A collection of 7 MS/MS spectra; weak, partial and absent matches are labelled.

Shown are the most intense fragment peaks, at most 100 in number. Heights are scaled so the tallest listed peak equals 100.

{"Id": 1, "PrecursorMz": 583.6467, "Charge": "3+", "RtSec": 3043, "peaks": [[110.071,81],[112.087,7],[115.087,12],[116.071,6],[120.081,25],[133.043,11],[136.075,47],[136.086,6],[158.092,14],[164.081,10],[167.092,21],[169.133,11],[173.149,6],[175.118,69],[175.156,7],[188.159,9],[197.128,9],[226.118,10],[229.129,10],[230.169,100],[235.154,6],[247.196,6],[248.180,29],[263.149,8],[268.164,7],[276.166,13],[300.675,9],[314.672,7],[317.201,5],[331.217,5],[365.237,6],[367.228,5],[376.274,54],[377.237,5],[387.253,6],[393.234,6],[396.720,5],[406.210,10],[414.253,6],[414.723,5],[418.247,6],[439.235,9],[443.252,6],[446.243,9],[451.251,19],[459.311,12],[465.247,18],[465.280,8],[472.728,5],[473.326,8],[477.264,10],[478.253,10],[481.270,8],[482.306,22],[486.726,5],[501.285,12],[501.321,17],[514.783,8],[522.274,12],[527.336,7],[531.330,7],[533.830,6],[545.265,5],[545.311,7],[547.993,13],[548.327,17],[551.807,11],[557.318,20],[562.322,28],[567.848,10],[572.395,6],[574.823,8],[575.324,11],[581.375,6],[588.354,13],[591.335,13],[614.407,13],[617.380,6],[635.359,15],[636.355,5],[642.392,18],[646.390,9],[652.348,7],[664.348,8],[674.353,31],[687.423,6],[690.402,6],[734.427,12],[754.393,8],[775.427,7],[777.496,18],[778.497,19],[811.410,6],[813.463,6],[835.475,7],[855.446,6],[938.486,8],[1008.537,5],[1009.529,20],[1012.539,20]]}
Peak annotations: 175.118 is y1 | 482.306 is y4 | 581.375 is y5 | 777.496 is y7 | 317.201 is b1 | 446.243 is b2 | 545.311 is b3 | 674.353 is b4 | 811.410 is b5 | 406.210 is b5(2+) | 158.092 is y1-NH3 | 465.280 is y4-NH3 | 418.247 is a2 | 110.071 is imm. H | 112.087 is imm. R-NH3 | 133.043 is imm. C(cam) | 230.169 is whole tag | 778.497 is y7+i
Putative IDs:
1. (tmt)-SEVEHC(cam)PVVPPLR isolated at M+1 [0.99]

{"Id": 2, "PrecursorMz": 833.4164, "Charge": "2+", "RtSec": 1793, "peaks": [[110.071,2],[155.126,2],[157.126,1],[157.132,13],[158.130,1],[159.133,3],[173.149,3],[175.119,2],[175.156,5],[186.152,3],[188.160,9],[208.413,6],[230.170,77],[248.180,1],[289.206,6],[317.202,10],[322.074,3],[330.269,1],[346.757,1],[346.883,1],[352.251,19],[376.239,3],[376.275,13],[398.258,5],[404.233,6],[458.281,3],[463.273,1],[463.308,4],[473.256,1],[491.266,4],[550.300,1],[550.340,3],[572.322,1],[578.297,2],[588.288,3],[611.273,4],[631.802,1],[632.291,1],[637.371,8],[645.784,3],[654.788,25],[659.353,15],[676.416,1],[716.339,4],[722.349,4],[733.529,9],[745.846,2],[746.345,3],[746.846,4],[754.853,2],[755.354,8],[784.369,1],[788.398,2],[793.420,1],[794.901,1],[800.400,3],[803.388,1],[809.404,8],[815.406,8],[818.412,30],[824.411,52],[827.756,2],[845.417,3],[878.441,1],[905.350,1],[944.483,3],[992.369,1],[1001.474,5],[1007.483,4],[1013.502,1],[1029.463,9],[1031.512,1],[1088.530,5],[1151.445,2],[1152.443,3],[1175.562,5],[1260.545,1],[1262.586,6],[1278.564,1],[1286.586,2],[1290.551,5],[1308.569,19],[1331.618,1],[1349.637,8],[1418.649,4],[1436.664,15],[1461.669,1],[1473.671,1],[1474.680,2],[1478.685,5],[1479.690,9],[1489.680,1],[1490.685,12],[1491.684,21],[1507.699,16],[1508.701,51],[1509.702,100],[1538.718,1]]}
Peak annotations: 376.275 is y1 | 463.308 is y2 | 550.340 is y3 | 637.371 is y4 | 788.398 is y5 | 845.417 is y6 | 944.483 is y7 | 1031.512 is y8 | 1088.530 is y9 | 1175.562 is y10 | 588.288 is y10(2+) | 1262.586 is y11 | 631.802 is y11(2+) | 1349.637 is y12 | 317.202 is b1 | 404.233 is b2 | 491.266 is b3 | 578.297 is b4 | 722.349 is b6 | 878.441 is b8 | 1029.463 is b9 | 1290.551 is b12 | 1013.502 is y8-H2O | 1331.618 is y12-H2O | 473.256 is b3-H2O | 289.206 is a1 | 376.239 is a2 | 463.273 is a3 | 550.300 is a4 | 1001.474 is a9 | 824.411 is precursor-H2O(2+) | 230.170 is whole tag
Putative IDs:
1. (tmt)-SSSSGSVGESSSK(tmt), carrying a sodium ion in place of a proton (+21.982 Da) at an undetermined site [0.90]

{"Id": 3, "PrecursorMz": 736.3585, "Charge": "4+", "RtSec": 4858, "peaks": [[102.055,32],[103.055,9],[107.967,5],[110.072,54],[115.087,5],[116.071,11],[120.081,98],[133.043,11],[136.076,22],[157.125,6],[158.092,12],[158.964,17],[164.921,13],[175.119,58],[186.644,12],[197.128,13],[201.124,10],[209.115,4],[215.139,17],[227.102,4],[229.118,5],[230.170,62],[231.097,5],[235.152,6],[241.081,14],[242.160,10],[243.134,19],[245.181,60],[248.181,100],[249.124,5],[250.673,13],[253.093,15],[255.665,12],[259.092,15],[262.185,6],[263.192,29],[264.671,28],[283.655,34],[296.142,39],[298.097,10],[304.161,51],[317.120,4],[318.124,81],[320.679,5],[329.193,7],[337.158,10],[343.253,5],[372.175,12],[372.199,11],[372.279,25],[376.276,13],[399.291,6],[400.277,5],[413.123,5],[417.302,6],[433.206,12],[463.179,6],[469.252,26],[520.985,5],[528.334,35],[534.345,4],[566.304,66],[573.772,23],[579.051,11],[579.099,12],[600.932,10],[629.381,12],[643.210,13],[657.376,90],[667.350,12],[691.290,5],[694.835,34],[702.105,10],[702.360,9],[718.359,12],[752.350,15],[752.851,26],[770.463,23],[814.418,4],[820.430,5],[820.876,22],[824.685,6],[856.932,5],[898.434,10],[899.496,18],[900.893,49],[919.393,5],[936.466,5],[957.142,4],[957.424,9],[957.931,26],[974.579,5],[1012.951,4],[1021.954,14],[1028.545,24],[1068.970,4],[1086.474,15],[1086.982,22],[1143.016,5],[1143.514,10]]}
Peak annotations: 175.119 is y1 | 919.393 is y7 | 573.772 is y9(2+) | 957.931 is y15(2+) | 1086.982 is y17(2+) | 1143.514 is y18(2+) | 400.277 is b1 | 528.334 is b2 | 264.671 is b2(2+) | 657.376 is b3 | 329.193 is b3(2+) | 770.463 is b4 | 899.496 is b5 | 1028.545 is b6 | 158.092 is y1-NH3 | 255.665 is b2-H2O(2+) | 320.679 is b3-NH3(2+) | 372.279 is a1 | 629.381 is a3 | 372.175 is ELE internal | 102.055 is imm. E | 110.072 is imm. H | 230.170 is whole tag
Putative IDs:
1. (tmt)-K(ac)QELEEILHEM(ox)EARLEEEEDR [0.35]

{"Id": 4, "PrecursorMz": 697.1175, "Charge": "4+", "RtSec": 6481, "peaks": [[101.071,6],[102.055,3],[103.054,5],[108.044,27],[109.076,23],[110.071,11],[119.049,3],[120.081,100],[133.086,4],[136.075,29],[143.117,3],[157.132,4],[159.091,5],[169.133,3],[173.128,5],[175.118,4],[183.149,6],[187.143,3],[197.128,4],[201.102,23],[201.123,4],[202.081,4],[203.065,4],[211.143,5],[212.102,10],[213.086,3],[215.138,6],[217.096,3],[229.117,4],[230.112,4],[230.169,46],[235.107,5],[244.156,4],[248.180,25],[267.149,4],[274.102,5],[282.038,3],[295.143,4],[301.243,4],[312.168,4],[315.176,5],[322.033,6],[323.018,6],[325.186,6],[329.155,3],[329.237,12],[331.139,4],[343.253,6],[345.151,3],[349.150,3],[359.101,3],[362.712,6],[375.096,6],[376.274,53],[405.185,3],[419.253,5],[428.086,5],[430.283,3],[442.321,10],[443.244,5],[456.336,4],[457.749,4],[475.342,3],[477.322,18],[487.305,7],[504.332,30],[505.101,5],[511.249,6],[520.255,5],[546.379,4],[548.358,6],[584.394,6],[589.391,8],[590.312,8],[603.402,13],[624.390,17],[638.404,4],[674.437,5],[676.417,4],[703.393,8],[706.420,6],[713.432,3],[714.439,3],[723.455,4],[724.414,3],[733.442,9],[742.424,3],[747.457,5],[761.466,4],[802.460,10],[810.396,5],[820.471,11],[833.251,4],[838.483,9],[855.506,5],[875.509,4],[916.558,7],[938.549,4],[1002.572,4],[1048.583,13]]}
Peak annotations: 376.274 is y1 | 504.332 is y2 | 603.402 is y3 | 674.437 is y4 | 761.466 is y5 | 875.509 is y6 | 329.237 is b1 | 442.321 is b2 | 589.391 is b3 | 676.417 is b4 | 733.442 is b5 | 820.471 is b6 | 1048.583 is b8 | 487.305 is y2-NH3 | 244.156 is y2-NH3(2+) | 802.460 is b6-H2O | 301.243 is a1 | 274.102 is SDA internal | 331.139 is FNS-H2O internal | 349.150 is FNS internal | 101.071 is imm. Q | 120.081 is imm. F | 230.169 is whole tag
Putative IDs:
1. (tmt)-VIFSGSLDFFSDAFFNSAVQK(tmt) isolated at M+1 [0.98]

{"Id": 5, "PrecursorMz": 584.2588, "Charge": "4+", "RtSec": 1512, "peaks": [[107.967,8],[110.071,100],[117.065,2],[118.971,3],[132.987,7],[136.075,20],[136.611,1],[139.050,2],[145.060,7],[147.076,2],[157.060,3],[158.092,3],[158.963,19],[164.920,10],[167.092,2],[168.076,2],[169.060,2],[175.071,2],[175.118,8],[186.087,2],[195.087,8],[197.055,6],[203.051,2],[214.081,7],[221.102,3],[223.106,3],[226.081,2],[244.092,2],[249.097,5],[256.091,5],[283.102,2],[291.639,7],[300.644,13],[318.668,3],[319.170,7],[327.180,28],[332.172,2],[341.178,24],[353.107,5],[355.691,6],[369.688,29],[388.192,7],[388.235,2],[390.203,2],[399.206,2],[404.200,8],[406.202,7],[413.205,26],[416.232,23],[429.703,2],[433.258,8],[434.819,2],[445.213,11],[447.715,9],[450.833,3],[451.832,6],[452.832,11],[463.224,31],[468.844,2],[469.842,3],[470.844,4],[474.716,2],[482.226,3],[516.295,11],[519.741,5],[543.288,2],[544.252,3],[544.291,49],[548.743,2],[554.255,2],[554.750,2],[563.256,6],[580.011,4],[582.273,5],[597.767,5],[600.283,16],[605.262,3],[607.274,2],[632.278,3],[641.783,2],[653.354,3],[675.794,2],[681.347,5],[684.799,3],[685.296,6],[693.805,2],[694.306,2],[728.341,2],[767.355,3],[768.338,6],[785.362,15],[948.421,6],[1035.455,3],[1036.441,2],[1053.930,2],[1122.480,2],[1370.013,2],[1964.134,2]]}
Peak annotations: 175.118 is y1 | 319.170 is y3 | 406.202 is y4 | 463.224 is y5 | 600.283 is y6 | 300.644 is y6(2+) | 728.341 is y7 | 785.362 is y8 | 948.421 is y9 | 474.716 is y9(2+) | 1035.455 is y10 | 1122.480 is y11 | 605.262 is y12(2+) | 416.232 is b2 | 544.291 is b3 | 681.347 is b4 | 341.178 is b4(2+) | 369.688 is b5(2+) | 404.200 is b6(2+) | 447.715 is b7(2+) | 519.741 is b9(2+) | 563.256 is b10(2+) | 693.805 is b13(2+) | 158.092 is y1-NH3 | 388.192 is y4-H2O | 445.213 is y5-H2O | 582.273 is y6-H2O | 291.639 is y6-H2O(2+) | 767.355 is y8-H2O | 768.338 is y8-NH3 | 332.172 is b4-H2O(2+) | 482.226 is b8-H2O(2+) | 554.255 is b10-H2O(2+) | 554.750 is b10-NH3(2+) | 597.767 is b11-H2O(2+) | 684.799 is b13-H2O(2+) | 685.296 is b13-NH3(2+) | 388.235 is a2 | 516.295 is a3 | 653.354 is a4 | 117.065 is SG-CO internal | 139.050 is S(-h2o)S-H2O internal | 145.060 is SG internal | 147.076 is SS-CO internal | 157.060 is S(-h2o)S internal | 167.092 is HG-CO internal | 175.071 is SS internal | 186.087 is GQ internal | 195.087 is HG internal | 214.081 is GS(-h2o)S internal | 226.081 is S(-h2o)SS-H2O internal | 244.092 is S(-h2o)SS internal | 110.071 is imm. H | 136.075 is imm. Y | 694.306 is b13(2+)+i
Putative IDs:
1. (tmt)-GEQHGS(-h2o)SSGSSSSYGQHGSGSR [0.45]
2. (tmt)-GEQHGSS(-h2o)SGSSSSYGQHGSGSR [0.40]
3. (tmt)-GEQHGSSS(-h2o)GSSSSYGQHGSGSR [0.05]
The doubt is over which residue is modified.

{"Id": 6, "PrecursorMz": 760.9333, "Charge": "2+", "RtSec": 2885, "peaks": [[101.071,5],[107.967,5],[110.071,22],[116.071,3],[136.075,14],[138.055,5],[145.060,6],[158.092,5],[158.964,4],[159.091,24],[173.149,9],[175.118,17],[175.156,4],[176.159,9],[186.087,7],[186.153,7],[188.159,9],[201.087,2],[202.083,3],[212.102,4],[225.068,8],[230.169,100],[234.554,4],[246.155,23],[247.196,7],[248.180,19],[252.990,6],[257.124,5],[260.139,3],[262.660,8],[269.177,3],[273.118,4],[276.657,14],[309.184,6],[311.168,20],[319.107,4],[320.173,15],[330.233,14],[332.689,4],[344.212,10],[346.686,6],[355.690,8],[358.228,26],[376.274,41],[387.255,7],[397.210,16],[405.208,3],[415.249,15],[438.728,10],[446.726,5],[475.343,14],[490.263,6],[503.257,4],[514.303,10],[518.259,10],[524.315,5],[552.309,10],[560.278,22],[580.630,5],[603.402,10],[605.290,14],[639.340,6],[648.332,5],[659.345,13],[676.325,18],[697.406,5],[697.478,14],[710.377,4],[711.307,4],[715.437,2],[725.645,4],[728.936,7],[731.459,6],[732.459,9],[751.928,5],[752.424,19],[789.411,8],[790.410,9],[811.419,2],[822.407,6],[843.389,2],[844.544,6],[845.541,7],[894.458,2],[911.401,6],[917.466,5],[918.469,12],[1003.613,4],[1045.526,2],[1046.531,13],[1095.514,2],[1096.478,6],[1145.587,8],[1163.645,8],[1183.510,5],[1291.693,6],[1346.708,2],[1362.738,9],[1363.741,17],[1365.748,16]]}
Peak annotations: 376.274 is y1 | 475.343 is y2 | 603.402 is y3 | 731.459 is y4 | 844.544 is y5 | 358.228 is b1 | 518.259 is b2 | 605.290 is b3 | 676.325 is b4 | 789.411 is b5 | 917.466 is b6 | 1045.526 is b7 | 330.233 is a1 | 490.263 is a2 | 648.332 is a4 | 751.928 is precursor-NH3(2+) | 101.071 is imm. Q | 230.169 is whole tag | 732.459 is y4+i | 752.424 is precursor-NH3(2+)+i | 790.410 is b5+i | 845.541 is y5+i | 918.469 is b6+i | 1046.531 is b7+i
Putative IDs:
1. (tmt)-QC(cam)SALQQVK(tmt) isolated at M+1 [0.99]

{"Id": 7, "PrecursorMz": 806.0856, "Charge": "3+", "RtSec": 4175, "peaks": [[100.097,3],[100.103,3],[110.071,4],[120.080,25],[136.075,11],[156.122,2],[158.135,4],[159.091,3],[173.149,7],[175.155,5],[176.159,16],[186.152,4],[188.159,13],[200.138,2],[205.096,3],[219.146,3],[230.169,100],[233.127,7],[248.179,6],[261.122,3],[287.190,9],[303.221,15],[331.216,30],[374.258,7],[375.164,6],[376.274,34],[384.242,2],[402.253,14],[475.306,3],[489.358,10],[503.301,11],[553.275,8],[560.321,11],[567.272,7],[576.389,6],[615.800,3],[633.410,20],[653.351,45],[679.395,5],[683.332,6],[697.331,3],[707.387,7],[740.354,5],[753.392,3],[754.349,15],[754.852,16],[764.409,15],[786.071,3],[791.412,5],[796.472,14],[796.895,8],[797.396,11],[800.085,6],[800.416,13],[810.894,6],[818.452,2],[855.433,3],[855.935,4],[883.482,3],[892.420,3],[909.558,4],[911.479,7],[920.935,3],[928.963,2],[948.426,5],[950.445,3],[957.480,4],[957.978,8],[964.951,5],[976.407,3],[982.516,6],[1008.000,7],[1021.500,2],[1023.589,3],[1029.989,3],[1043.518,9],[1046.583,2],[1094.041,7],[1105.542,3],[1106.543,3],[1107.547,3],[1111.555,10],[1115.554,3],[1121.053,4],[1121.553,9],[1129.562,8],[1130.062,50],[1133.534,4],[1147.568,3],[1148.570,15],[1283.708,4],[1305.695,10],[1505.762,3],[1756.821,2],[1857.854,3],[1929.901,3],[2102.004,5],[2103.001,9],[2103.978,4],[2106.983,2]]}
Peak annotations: 376.274 is y1 | 489.358 is y2 | 576.389 is y3 | 633.410 is y4 | 796.472 is y5 | 909.558 is y6 | 1023.589 is y7 | 1283.708 is y9 | 1505.762 is y11 | 753.392 is y11(2+) | 855.433 is y13(2+) | 928.963 is y14(2+) | 957.480 is y15(2+) | 1008.000 is y16(2+) | 1043.518 is y17(2+) | 331.216 is b1 | 402.253 is b2 | 503.301 is b3 | 560.321 is b4 | 707.387 is b5 | 764.409 is b6 | 911.479 is b7 | 982.516 is b8 | 1133.534 is b9 | 384.242 is b2-H2O | 303.221 is a1 | 374.258 is a2 | 475.306 is a3 | 679.395 is a5 | 883.482 is a7 | 1105.542 is a9 | 800.085 is precursor-H2O(3+) | 800.416 is precursor-NH3(3+) | 375.164 is PYN internal | 120.080 is imm. F | 136.075 is imm. Y | 230.169 is whole tag | 855.935 is y13(2+)+i | 957.978 is y15(2+)+i | 1106.543 is a9+i | 1107.547 is a9+2i
Putative IDs:
1. (tmt)-TATGFGFAEPYNLYGSLK(tmt) with a sodium ion in place of a proton (+21.982 Da); the site is not settled [0.90]

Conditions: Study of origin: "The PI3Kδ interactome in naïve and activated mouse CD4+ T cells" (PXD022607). The sample was obtained from Mus musculus. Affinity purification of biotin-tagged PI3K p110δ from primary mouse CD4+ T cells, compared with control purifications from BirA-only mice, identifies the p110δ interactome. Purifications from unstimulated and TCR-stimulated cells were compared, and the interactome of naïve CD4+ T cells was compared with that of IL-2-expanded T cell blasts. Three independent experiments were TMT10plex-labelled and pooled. Experimental condition: material: CD4+ T cell blasts; extract: streptavidin affinity purification; mixed: p110δ-AviTag vs control pull-down, unstimulated vs TCR-stimulated. Digested with trypsin. Fragmentation by HCD; spectra measured on Q Exactive Plus.